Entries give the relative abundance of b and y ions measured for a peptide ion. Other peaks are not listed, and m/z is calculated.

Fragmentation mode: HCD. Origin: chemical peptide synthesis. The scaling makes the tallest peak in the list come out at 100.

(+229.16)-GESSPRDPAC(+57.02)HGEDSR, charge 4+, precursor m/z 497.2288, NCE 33
175.119 <3>(y1) 262.151 <71>(y2) 350.654 <21>(y6++) 377.178 <7>(y3) 416.234 <8>(b2) 422.230 <3>(b6++) 430.669 <7>(y7++) 475.224 <10>(b11+++) 479.743 <100>(b7++) 494.232 <11>(b12+++)
503.266 <4>(b3) 506.221 <10>(y4) 514.714 <42>(y9++) 524.227 <6>(y14+++) 528.270 <9>(b8++) 537.246 <9>(b13+++) 563.242 <64>(y5) 563.788 <47>(b9++) 575.588 <61>(b14+++) 590.298 <6>(b4)
604.599 <3>(b15+++) 643.803 <79>(b10++) 698.805 <1>(y12++) 700.301 <15>(y6) 712.333 <2>(b11++) 785.837 <1>(y14++) 860.332 <3>(y7) 931.369 <1>(y8)

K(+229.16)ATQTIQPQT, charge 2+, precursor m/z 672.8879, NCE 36
248.124 <16>(y2) 345.177 <100>(y3) 380.232 <7>(b5++) 429.302 <18>(b2) 436.774 <3>(b6++) 473.235 <3>(y4) 530.350 <10>(b3) 658.409 <22>(b4) 759.456 <44>(b5) 872.540 <49>(b6)
1000.599 <94>(b7)

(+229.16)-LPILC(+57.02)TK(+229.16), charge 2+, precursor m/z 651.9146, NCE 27
343.254 <100>(b1) 376.276 <4>(y1) 440.307 <1>(b2) 477.323 <4>(y2) 480.791 <22>(y6++) 553.391 <4>(b3) 637.354 <7>(y3) 666.475 <4>(b4) 750.438 <5>(y4) 826.506 <1>(b5)
863.522 <1>(y5) 960.575 <49>(y6)

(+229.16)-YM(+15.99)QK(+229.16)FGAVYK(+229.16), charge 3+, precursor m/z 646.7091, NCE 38
376.276 <97>(y1) 393.234 <69>(b1) 513.296 <16>(b4++) 539.339 <100>(y2) 540.269 <6>(b2) 586.831 <9>(b5++) 635.900 <31>(y7++) 638.407 <47>(y3) 650.860 <16>(b7++) 699.929 <38>(y8++)
709.445 <25>(y4) 766.466 <72>(y5) 773.447 <9>(y9++) 781.926 <12>(b9++) 913.534 <41>(y6) 1562.844 <12>(b9)

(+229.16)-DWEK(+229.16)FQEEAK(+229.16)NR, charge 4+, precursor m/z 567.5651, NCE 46
175.119 <83>(y1) 289.162 <12>(y2) 345.197 <100>(b1) 359.232 <21>(y4++) 423.753 <15>(y5++) 509.292 <62>(b4++) 531.276 <35>(b2) 536.647 <5>(y9+++) 552.304 <8>(y7++) 582.826 <21>(b5++)
625.838 <8>(y8++) 641.688 <6>(y11+++) 646.420 <6>(y3) 646.856 <16>(b6++) 660.319 <55>(b3) 711.377 <12>(b7++) 717.457 <11>(y4) 775.898 <9>(b8++) 811.417 <8>(b9++) 846.500 <7>(y5)
975.542 <12>(y6) 1103.601 <11>(y7)